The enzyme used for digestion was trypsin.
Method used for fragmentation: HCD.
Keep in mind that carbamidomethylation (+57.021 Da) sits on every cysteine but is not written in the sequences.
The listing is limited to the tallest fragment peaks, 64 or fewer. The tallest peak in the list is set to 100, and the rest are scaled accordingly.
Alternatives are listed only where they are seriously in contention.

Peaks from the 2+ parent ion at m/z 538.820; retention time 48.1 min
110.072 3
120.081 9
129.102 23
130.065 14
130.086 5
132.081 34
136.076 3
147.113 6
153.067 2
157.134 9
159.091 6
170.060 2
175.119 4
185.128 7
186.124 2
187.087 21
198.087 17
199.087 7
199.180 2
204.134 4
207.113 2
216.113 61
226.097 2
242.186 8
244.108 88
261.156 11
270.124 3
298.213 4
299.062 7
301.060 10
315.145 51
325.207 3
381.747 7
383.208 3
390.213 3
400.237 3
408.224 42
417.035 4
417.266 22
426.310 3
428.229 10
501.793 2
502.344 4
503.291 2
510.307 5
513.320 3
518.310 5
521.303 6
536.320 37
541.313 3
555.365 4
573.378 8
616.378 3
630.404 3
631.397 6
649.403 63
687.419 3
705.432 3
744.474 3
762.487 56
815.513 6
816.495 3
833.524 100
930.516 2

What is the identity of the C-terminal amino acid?
K = lysine.

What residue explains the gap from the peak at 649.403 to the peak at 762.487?
Observed difference: 113.084. Matching residue: leucine or isoleucine (L/I). Residue mass: 113.084.

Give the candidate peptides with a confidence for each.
{"GWALLKFGGK": "strong"}

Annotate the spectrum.
833.524 → y8
244.108 → b2
649.403 → y6
216.113 → a2
762.487 → y7
315.145 → b3
408.224 → y4
536.320 → y5
129.102 → y1-18
417.266 → y8^2
261.156 → y3
428.229 → b4
157.134 → AL-28 internal
120.081 → immonium F
242.186 → LK internal
185.128 → AL internal
381.747 → y7^2
147.113 → y1
159.091 → immonium W
510.307 → y9^2
130.086 → y1-17
204.134 → y2
298.213 → ALL internal
400.237 → a4
426.310 → ALLK internal
390.213 → y4-18
816.495 → y8-17
325.207 → y6^2
513.320 → a5
541.313 → b5
501.793 → y9-17^2
186.124 → y2-18
930.516 → b9
226.097 → b2-18

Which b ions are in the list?
b2, b3, b4, b5 and b9.

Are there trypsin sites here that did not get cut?
It contains 1, located after K6.